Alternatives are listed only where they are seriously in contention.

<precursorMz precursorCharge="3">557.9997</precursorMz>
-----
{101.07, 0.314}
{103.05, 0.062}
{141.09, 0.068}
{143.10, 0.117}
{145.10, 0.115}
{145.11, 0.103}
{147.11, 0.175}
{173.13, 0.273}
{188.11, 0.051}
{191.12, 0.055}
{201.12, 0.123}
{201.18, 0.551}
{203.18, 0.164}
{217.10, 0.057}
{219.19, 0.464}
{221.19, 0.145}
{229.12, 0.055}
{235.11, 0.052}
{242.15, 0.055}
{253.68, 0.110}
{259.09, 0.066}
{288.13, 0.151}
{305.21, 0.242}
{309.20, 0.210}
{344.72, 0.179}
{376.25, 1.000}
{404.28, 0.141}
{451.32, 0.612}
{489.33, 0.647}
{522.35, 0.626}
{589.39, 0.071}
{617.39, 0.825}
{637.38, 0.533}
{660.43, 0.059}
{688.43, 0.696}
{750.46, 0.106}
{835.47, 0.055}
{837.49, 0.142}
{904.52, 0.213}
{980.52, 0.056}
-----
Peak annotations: 451.32 [y1], 522.35 [y2], 637.38 [y3], 750.46 [y4], 837.49 [y5], 376.25 [b1], 489.33 [b2], 617.39 [b3], 688.43 [b4], 904.52 [b6-18], 589.39 [a3], 660.43 [a4], 173.13 [int SL-28], 201.12 [int SL], 217.10 [int FS-18], 229.12 [int LD], 235.11 [int FS], 242.15 [int LQ], 101.07 [imm. Q], 305.21 [whole tag]
Possible peptides:
1. [+304.2054]-ALQAFSLDAK[+304.2054] [firm]
Theoretical neutral mass: 1670.9817 Da; Bond coverage: 9 of 9; Source protein: Serine hydroxymethyltransferase (PCOR1329_LOCUS9800, A0ABN9Q8T4); Measured neutral mass: 1670.977 Da

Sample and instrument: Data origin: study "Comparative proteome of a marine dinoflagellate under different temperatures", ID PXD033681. Sample species: Prorocentrum donghaiense. Recorded for this sample: material: cells; medium: K medium in filtered seawater (30 psu); itraq mix: 19, 22, 25 and 28 °C, two biological replicates each. The sample was digested using trypsin. Instrument: Q Exactive; fragmentation: HCD.